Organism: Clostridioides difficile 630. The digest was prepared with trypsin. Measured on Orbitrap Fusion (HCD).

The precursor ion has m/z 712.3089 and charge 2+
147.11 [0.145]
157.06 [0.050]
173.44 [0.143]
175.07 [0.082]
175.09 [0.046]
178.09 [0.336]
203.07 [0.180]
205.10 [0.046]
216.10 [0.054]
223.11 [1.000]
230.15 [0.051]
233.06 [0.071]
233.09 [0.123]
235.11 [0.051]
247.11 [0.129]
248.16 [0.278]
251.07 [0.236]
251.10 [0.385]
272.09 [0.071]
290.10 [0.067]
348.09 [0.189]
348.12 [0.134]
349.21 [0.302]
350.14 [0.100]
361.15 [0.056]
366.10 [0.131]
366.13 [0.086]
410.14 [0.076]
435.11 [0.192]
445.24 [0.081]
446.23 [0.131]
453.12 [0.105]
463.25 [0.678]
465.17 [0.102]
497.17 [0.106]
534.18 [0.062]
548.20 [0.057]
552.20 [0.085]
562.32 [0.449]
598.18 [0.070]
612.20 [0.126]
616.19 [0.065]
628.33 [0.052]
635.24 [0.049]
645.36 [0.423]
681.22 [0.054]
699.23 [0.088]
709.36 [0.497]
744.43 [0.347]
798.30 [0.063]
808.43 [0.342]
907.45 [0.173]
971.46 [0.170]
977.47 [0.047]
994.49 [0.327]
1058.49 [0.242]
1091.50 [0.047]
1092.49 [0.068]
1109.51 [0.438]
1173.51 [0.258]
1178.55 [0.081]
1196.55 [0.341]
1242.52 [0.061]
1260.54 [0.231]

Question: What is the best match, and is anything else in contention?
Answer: YSDSM[+31.9898]VM[+15.9949]VNTTK (confidence 90%)

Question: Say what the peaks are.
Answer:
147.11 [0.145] [y1]
157.06 [0.050] [unknown]
173.44 [0.143] [unknown]
175.07 [0.082] [SD-CO internal]
175.09 [0.046] [unknown]
178.09 [0.336] [unknown]
203.07 [0.180] [SD internal]
205.10 [0.046] [unknown]
216.10 [0.054] [NT internal]
223.11 [1.000] [a2]
230.15 [0.051] [y2-H2O]
233.06 [0.071] [SM[+31.9898]-H2O internal]
233.09 [0.123] [b2-H2O]
235.11 [0.051] [unknown]
247.11 [0.129] [VM[+15.9949] internal]
248.16 [0.278] [y2]
251.07 [0.236] [SM[+31.9898] internal]
251.10 [0.385] [b2]
272.09 [0.071] [SDS-H2O internal]
290.10 [0.067] [SDS internal]
348.09 [0.189] [DSM[+31.9898]-H2O internal]
348.12 [0.134] [b3-H2O]
349.21 [0.302] [y3]
350.14 [0.100] [SM[+31.9898]V internal]
361.15 [0.056] [M[+15.9949]VN internal]
366.10 [0.131] [DSM[+31.9898] internal]
366.13 [0.086] [b3]
410.14 [0.076] [M[+31.9898]VM[+15.9949] internal]
435.11 [0.192] [unknown]
445.24 [0.081] [y4-H2O]
446.23 [0.131] [y4-NH3]
453.12 [0.105] [unknown]
463.25 [0.678] [y4]
465.17 [0.102] [DSM[+31.9898]V internal]
497.17 [0.106] [SM[+31.9898]VM[+15.9949] internal]
534.18 [0.062] [unknown]
548.20 [0.057] [unknown]
552.20 [0.085] [unknown]
562.32 [0.449] [y5]
598.18 [0.070] [b5-H2O]
612.20 [0.126] [unknown]
616.19 [0.065] [b5]
628.33 [0.052] [unknown]
635.24 [0.049] [unknown]
645.36 [0.423] [y6-CH4SO]
681.22 [0.054] [unknown]
699.23 [0.088] [unknown]
709.36 [0.497] [y6]
744.43 [0.347] [y7-CH4SO]
798.30 [0.063] [b7-CH4SO]
808.43 [0.342] [y7]
907.45 [0.173] [y8-CH4SO]
971.46 [0.170] [y8]
977.47 [0.047] [unknown]
994.49 [0.327] [y9-CH4SO]
1058.49 [0.242] [y9]
1091.50 [0.047] [unknown]
1092.49 [0.068] [unknown]
1109.51 [0.438] [y10-CH4SO]
1173.51 [0.258] [y10]
1178.55 [0.081] [unknown]
1196.55 [0.341] [y11-CH4SO]
1242.52 [0.061] [unknown]
1260.54 [0.231] [y11]